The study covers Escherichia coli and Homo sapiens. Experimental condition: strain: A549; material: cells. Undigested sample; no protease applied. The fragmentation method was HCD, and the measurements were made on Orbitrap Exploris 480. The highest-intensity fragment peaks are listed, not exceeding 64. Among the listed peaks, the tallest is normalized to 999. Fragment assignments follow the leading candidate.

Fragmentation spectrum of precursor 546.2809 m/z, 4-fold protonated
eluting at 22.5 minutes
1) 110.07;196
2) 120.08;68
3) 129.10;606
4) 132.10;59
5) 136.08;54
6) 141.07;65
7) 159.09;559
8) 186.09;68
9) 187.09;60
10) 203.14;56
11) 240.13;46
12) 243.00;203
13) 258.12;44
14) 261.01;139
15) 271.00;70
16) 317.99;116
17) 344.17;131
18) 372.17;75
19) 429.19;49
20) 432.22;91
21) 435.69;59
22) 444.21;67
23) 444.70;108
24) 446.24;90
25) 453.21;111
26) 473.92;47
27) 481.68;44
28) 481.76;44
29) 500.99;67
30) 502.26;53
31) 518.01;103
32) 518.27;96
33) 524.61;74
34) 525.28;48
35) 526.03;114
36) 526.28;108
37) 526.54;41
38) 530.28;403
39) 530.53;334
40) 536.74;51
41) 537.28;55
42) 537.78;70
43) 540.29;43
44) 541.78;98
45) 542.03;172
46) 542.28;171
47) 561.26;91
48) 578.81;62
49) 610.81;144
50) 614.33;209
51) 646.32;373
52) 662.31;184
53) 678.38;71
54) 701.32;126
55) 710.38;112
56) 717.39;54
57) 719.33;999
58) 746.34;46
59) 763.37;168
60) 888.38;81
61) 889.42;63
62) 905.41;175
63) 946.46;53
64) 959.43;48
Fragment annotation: 120.08 is imm. F, 132.10 is y1, 446.24 is b7^2, 473.92 is y12^3, 481.76 is b8^2, 530.28 is parent-64^4, 530.53 is parent-64^4 M+1, 541.78 is parent-18^4, 542.03 is parent-17^4, 542.28 is parent-17^4 M+1, 578.81 is y10-64^2, 610.81 is y10^2, 614.33 is y11-64^2, 646.32 is y11^2, 746.34 is b6-17, 763.37 is b6
Sequence: KRFDSEKAGDREVQRTM(ox)L - toss-up, 60%
Neutral mass: 2181.094 Da
Likely co-fragmented peptide: GGAWGTEQRE, 2+, precursor 545.75. Ions: 186.09 is b3, 372.17 is b4, 429.19 is b5, 432.22 is y3, 561.26 is y4, 662.31 is y5, 719.33 is y6, 905.41 is y7